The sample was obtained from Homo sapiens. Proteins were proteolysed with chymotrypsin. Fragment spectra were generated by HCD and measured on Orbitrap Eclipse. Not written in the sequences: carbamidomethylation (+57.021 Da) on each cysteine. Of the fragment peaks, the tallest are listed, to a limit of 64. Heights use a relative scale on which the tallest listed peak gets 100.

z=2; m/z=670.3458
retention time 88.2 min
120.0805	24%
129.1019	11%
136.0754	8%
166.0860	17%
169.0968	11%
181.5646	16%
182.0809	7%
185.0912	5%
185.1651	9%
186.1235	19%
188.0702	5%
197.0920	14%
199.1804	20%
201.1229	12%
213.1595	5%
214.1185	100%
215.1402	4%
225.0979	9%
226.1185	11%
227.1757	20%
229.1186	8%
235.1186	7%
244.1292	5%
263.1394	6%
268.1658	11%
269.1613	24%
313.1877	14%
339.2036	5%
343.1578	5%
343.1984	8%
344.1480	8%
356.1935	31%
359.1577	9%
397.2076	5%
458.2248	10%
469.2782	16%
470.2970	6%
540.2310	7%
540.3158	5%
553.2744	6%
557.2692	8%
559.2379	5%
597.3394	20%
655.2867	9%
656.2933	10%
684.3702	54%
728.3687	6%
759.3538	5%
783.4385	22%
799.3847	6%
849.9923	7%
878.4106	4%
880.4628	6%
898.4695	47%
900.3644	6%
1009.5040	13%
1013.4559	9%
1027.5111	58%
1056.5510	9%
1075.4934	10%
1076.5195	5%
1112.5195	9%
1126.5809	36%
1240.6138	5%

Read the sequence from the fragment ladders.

For the precursor at m/z 670.3458 in charge state 2+, the neutral mass is 1338.677 Da.

From the C-terminus, the y series, with water plus one proton (19.018) as its origin:
y2 269.1613: +250.1435 = possibly H + L/I (order not shown)
y3 356.1935: +87.0322 = S
y4 469.2782: +113.0847 = L/I
y5 540.3158: +71.0376 = A
y6 597.3394: +57.0236 = G
y7 684.3702: +87.0308 = S
y8 783.4385: +99.0683 = V
y9 898.4695: +115.0310 = D
y10 1027.5111: +129.0416 = E
y11 1126.5809: +99.0698 = V
y12 1240.6138: +114.0329 = N
Remaining mass between the last y ion and MH+: 99.07 = V

b series, read from the N-terminus, beginning at a proton (1.007):
b2 214.1185: +213.1112 = possibly G + R, or N + V (order not shown)
b3 313.1877: +99.0692 = V

Putting the steps together: VNVEDVSGALS<gap 250.1435>. This is not a full sequence. Each L may be isoleucine.

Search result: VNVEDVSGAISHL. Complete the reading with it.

250.1435 Da is HL, whose residues add up to 250.143.
Calculated mass 1338.678 Da; observed 1338.677 Da.

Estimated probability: 99%
Identified fragments:
214.1185: b2
1027.5111: y10
684.3702: y7
898.4695: y9
1126.5809: y11
356.1935: y3
269.1613: y2
783.4385: y8
597.3394: y6
186.1235: a2
469.2782: y4
197.0920: b2-NH3
313.1877: b3
1009.5040: y10-H2O
201.1229: int(IS)
226.1185: int(VSG-H2O)
225.0979: int(SH)
359.1577: int(DVSG)
229.1186: int(VE)
344.1480: int(VED)
540.2310: b5-NH3
880.4628: y9-H2O
244.1292: int(VSG)
540.3158: y5
1240.6138: y12